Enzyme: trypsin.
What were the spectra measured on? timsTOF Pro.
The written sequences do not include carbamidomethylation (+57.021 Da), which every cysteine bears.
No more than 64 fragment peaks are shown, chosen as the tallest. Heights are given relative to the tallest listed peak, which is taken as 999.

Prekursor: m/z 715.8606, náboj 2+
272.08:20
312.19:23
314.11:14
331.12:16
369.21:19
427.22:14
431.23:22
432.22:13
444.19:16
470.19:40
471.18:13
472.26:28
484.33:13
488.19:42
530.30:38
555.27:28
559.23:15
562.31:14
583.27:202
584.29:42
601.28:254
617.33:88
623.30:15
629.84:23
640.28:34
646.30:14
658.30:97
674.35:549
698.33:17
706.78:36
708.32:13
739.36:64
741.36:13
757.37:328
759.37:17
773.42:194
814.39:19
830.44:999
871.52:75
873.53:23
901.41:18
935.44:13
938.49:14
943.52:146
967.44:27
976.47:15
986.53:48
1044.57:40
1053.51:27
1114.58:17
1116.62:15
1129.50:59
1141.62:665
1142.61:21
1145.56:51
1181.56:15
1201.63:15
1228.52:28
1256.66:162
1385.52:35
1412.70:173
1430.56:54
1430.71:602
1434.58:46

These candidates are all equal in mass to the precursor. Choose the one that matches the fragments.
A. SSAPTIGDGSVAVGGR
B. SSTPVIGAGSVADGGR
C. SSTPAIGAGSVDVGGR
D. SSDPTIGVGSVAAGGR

D, i.e. SSDPTIGVGSVAAGGR.

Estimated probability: 99%
Interpreted peaks:
b3-H2O 272.08
int PTI 312.19
y5 431.23
b5-H2O 470.19
b5 488.19
y6 530.30
y13-H2O++ 562.31
b6-H2O 583.27
b6 601.28
y7 617.33
b7-H2O 640.28
b7 658.30
y8 674.35
b8-H2O 739.36
b8 757.37
y9 773.42
b9 814.39
y10 830.44
b10 901.41
y11 943.52
y12 1044.57
b12-H2O 1053.51
y13 1141.62
b14-H2O 1181.56
y14 1256.66
prec 1430.71